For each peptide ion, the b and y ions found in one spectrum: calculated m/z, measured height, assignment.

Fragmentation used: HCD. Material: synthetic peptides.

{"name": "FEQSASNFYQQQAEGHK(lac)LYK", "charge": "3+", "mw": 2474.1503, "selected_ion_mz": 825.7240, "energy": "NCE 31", "peaks": [[147.113, 533, "y1"], [277.118, 1000, "b2"], [310.176, 324, "y2"], [405.177, 292, "b3"], [423.260, 289, "y3"], [473.753, 19, "y7^2+"], [509.272, 167, "y8^2+"], [563.246, 68, "b5"], [573.301, 129, "y9^2+"], [623.376, 285, "y4"], [637.330, 167, "y10^2+"], [650.278, 36, "b6"], [701.360, 53, "y11^2+"], [760.435, 134, "y5"], [782.891, 225, "y12^2+"], [817.457, 450, "y6"], [856.426, 892, "y13^2+"], [911.389, 5, "b8"], [913.447, 311, "y14^2+"], [946.499, 396, "y7"], [956.963, 401, "y15^2+"], [992.482, 165, "y16^2+"], [1017.536, 345, "y8"], [1035.998, 262, "y17^2+"], [1083.498, 43, "b18^2+"], [1100.027, 57, "y18^2+"], [1145.595, 280, "y9"], [1164.548, 56, "y19^2+"], [1273.654, 146, "y10"], [1401.712, 232, "y11"], [1564.775, 293, "y12"]]}

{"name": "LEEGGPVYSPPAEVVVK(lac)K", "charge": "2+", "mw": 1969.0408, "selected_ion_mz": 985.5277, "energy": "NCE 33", "peaks": [[147.113, 173, "y1"], [243.134, 210, "b2"], [347.229, 375, "y2"], [446.297, 219, "y3"], [486.219, 105, "b5"], [519.813, 56, "y9^2+"], [545.366, 183, "y4"], [644.434, 71, "y5"], [682.341, 72, "b7"], [844.514, 80, "y7"], [941.567, 131, "y8"], [1038.619, 1000, "y9"], [1125.651, 394, "y10"], [1288.715, 190, "y11"]]}

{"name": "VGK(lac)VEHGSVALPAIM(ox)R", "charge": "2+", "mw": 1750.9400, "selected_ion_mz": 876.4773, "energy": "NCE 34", "peaks": [[175.119, 271, "y1"], [322.154, 48, "y2"], [357.213, 1000, "b3"], [456.282, 143, "b4"], [575.317, 48, "b11^2+"], [584.319, 213, "y11^2+"], [585.324, 120, "b5"], [603.328, 333, "y5"], [648.840, 40, "y12^2+"], [698.374, 66, "y13^2+"], [716.412, 86, "y6"], [722.383, 336, "b6"], [779.405, 138, "b7"], [787.449, 145, "y7"], [826.943, 49, "y15^2+"], [866.437, 195, "b8"], [886.518, 63, "y8"], [965.505, 152, "b9"], [973.550, 166, "y9"], [1030.571, 392, "y10"], [1036.542, 307, "b10"], [1149.626, 348, "b11"], [1167.630, 193, "y11"], [1296.673, 168, "y12"], [1317.716, 58, "b13"], [1395.741, 40, "y13"]]}